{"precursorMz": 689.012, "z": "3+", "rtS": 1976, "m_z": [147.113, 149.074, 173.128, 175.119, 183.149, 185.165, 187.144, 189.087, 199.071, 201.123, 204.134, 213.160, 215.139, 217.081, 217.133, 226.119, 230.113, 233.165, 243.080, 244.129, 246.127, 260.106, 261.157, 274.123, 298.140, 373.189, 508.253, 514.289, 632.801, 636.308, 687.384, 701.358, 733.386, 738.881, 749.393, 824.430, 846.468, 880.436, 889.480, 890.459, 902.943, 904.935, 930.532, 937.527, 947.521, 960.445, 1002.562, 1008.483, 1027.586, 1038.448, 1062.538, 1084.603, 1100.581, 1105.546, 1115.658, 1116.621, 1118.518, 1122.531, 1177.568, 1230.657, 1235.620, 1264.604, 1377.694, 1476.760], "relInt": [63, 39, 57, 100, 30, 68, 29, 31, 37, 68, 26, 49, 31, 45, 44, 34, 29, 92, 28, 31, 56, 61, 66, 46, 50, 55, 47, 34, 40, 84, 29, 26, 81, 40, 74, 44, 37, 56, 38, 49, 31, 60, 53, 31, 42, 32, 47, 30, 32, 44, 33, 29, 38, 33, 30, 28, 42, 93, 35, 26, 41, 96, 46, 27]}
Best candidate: DTVC[Carbamidomethyl]IVLSDDTISDDKIR
Confidence: fairly confident, 90%
Modified residues: carbamidomethylation on C4 | Formula: C85H145N23O34S | Theoretical neutral mass: 2064.0045 Da | Intensity explained: 30% | Bonds covered: 10 of 17 | Measured neutral mass: 2064.014 Da | Residues whose order the peaks leave open: D1-T2, V3-I5, S13-I17
Fragment matches:
y1+ 175.12
a2+ 189.09
b2-H2O+ 199.07
b2+ 217.08
b3-H2O+ 298.14
int. VC[Carbamidomethyl]I 373.19
y4-NH3+ 514.29
y11++ 632.80
y6+ 733.39
y13++ 738.88
y7+ 846.47
y8+ 947.52
y9+ 1062.54
b10+ 1118.52
y10+ 1177.57
y11+ 1264.60
y12+ 1377.69
y13+ 1476.76

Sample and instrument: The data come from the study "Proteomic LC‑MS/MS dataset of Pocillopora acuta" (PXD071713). Sample organism: Pocillopora acuta. Cleaved with trypsin. The fragmentation method was HCD, and the measurements were made on Q Exactive HF.